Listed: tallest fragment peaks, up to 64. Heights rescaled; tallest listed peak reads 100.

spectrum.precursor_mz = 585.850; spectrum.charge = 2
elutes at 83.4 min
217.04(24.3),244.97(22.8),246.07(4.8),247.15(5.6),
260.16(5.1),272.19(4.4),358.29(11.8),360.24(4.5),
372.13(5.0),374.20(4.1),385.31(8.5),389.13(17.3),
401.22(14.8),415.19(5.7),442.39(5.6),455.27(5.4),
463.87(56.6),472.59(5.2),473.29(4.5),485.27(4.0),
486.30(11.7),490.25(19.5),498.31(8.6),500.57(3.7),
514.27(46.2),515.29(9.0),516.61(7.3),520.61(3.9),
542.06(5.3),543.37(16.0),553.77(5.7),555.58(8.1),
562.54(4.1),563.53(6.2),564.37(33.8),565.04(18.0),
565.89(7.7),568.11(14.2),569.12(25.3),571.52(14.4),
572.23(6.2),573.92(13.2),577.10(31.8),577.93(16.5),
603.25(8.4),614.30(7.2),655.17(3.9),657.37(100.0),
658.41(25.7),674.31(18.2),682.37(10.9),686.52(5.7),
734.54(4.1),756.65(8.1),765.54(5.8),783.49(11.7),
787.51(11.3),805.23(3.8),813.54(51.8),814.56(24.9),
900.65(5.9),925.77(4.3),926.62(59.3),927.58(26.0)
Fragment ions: 260.16: y2; 389.13: y3; 657.37: y5; 756.65: y6; 813.54: y7; 926.62: y8; 463.87: y8^2; 244.97: b2; 358.29: b3; 415.19: b4; 514.27: b5; 372.13: y3-17; 543.37: y4-17; 765.54: b7-17; 217.04: a2; 486.30: a5; 577.10: precursor-18^2; 515.29: b5 iso1; 658.41: y5 iso1; 814.56: y7 iso1; 927.58: y8 iso1
Top hit: MIIGVPK(carb)EIK (confidence 90%)
Backbone bonds with an ion: 6 of 9
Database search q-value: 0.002
From protein: Alanine dehydrogenase (ald, Q08352)
Residues: 1-10
Neutral mass: 1169.685 Da
Order not shown by the fragments: M1-I2, P6-K7, I9-K10

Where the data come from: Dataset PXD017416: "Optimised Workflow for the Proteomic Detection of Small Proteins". Origin (species): Bacillus subtilis subsp. subtilis str. 168. The digestion used trypsin. Ions fragmented via CID. Fragment tolerance: 0.5 m/z.